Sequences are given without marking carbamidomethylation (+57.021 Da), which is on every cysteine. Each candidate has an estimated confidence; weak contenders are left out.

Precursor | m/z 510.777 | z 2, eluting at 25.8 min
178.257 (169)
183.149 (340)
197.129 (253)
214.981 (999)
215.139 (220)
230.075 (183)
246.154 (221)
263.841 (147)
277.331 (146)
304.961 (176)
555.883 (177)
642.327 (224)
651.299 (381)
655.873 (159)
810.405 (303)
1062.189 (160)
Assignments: {"y2 +AR": 246.154, "y6": 642.327, "y8 +PA": 810.405, "a2": 183.149}
Best candidate: PIPAPSPDAR
Assignment confidence: good, 90%
Measured neutral mass: 1019.539 Da | Residues whose order the peaks leave open: P1-I2, P3-A4, P5-D8, A9-R10

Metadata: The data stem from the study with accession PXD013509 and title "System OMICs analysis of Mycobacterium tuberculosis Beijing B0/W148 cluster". The sample material stems from Mycobacterium tuberculosis. Experimental condition: material: cells; medium: Middlebrook 7H9 with OADC; extract: whole-cell lysate, in-gel trypsin digest. Digest: trypsin. These spectra were measured on Q Exactive.